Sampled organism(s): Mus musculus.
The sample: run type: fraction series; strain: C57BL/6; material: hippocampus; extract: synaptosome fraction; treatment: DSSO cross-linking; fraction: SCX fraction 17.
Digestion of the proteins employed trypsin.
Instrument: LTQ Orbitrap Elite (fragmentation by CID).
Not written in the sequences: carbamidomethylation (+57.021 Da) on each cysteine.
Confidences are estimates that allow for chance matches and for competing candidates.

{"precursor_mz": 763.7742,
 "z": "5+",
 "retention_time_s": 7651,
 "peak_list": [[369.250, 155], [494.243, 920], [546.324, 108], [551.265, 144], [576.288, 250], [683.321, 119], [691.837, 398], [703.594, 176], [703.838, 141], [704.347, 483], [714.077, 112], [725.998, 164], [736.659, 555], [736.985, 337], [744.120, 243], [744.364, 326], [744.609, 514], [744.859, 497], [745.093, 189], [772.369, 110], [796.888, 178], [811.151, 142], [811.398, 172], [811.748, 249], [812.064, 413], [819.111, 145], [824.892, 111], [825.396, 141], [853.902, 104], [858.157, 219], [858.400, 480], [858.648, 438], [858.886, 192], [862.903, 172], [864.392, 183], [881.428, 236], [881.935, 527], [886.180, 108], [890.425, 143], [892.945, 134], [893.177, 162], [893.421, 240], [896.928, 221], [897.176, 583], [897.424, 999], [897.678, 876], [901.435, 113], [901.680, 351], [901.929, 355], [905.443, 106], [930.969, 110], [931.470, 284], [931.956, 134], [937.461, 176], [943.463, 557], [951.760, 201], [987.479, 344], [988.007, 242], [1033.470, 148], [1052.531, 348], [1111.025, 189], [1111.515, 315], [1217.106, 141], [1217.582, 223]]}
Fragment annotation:
369.250  b4
494.243  y7 2+
551.265  y8 2+
576.288  y4
683.321  y11-NH3 2+
691.837  y11 2+
704.347  y5
796.888  y13-H2O 2+
890.425  y6
905.443  b24 3+
943.463  b25 3+
987.479  y7
1217.106  b21 2+
Sequence: IVGVPLELEQSTHRHT[Phospho]PETEVPPSNPWQNWTR
Confidence: 45%
Also possible: IVGVPLELEQS[Phospho]THRHTPETEVPPSNPWQNWTR (20%); IVGVPLELEQST[Phospho]HRHTPETEVPPSNPWQNWTR (15%); IVGVPLELEQSTHRHTPET[Phospho]EVPPSNPWQNWTR (5%); anything else (15%)
The doubt is over which residue is modified.
Protein: Leucine-rich repeat-containing protein 7 (Lrrc7, Q80TE7) | Organism: Mus musculus | Measured neutral mass: 3813.835 Da